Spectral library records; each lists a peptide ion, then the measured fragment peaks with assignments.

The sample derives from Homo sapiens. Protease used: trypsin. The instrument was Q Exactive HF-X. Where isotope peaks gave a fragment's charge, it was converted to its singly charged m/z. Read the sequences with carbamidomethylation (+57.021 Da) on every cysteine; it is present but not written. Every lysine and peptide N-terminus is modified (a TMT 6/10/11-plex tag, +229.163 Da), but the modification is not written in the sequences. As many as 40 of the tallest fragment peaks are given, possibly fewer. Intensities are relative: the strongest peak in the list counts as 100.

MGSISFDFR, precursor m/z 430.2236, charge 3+
101.071	8	?
112.087	7	R-NH3 immonium
120.081	100	F immonium
136.076	11	?
147.113	6	?
175.119	16	y1
183.150	7	?
230.171	66	cleaved tag
255.109	10	?
273.213	32	?
317.203	12	?
322.188	10	y2
331.219	11	?
333.217	15	a1
344.214	27	?
361.211	32	b1
376.277	42	?
402.292	9	?
419.205	7	y3-H2O
434.264	7	?
437.215	12	y3
444.249	11	?
450.283	13	?
457.298	25	?
462.259	16	?
473.293	24	?
489.361	15	?
540.336	8	?
544.367	9	?
548.283	9	?
558.346	7	?
565.311	24	?
572.362	17	?
577.287	47	?
604.389	9	?
605.342	21	?
712.380	18	?
995.484	6	?
1131.813	13	?
1288.939	7	?
Chance of being right: 0.95

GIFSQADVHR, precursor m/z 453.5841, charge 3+
101.071	15	Q immonium
105.066	5	?
110.072	33	H immonium
120.081	80	F immonium
136.076	4	?
156.077	3	?
156.593	4	y2²⁺
158.093	7	y1-NH3
169.134	10	?
175.119	50	y1
206.127	3	y3²⁺
216.098	4	int. SQ
230.171	25	cleaved tag
237.135	5	int. VH
248.181	4	?
252.146	7	?
259.198	4	a1
287.193	38	b1
295.152	12	y2-NH3
312.179	22	y2
338.183	12	?
372.282	46	a2
376.277	9	?
394.221	4	y3-NH3
400.277	100	b2
411.247	39	y3
519.351	15	a3
526.275	26	y4
547.346	48	b3
597.312	24	y5
606.383	7	a4
616.367	20	b4-H2O
633.394	8	?
634.378	14	b4
651.405	6	?
708.344	13	y6-NH3
710.326	4	?
725.370	4	y6
759.356	4	?
762.437	4	b5
Chance of being right: 0.99

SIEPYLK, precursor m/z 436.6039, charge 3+
102.055	14	E immonium
110.072	3	?
120.081	3	?
136.076	17	Y immonium
173.150	2	?
175.119	2	?
176.160	2	?
188.160	2	?
192.645	2	?
201.650	4	?
215.056	2	?
227.103	2	int. EP
230.171	29	cleaved tag
233.129	16	int. PY-CO
248.182	3	?
261.124	4	int. PY
262.197	3	?
289.208	6	a1
299.193	2	?
317.203	35	b1
331.255	2	?
359.250	2	y1-NH3
376.277	80	y1
402.293	18	a2
412.277	4	b2-H2O
429.304	2	?
430.288	48	b2
489.361	65	y2
499.300	2	?
515.340	2	?
531.336	20	a3
541.320	5	b3-H2O
559.331	100	b3
612.386	2	?
652.425	15	y3
656.383	10	b4
749.478	4	y4
773.442	2	?
791.452	8	a5
819.447	5	b5
Chance of being right: 0.99